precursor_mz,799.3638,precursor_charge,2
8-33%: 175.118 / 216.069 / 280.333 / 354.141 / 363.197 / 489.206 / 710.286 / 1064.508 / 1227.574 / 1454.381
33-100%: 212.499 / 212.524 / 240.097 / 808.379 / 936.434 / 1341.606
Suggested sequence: QQNYQQTSQETSR
Conf.: very high
Mass error: +0.1 ppm
Share of listed intensity explained: 57%
Cleavages seen: 7 of 12
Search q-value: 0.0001
Protein's organism: Homo sapiens
Neutral mass: 1596.713 Da
Peak identities: 175.118: y1 | 240.097: b2-NH3 | 354.141: b3-NH3 | 363.197: y3 | 808.379: y7 | 936.434: y8 | 1064.508: y9 | 1227.574: y10 | 1341.606: y11

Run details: Source species: Homo sapiens. Conditions of this sample: material: cells; extract: streptavidin pull-down of biotinylated proteins. Enzymatic digestion was performed using trypsin. Mass spectrometer used: Q Exactive HF. Where isotope peaks gave a fragment's charge, it was converted to its singly charged m/z.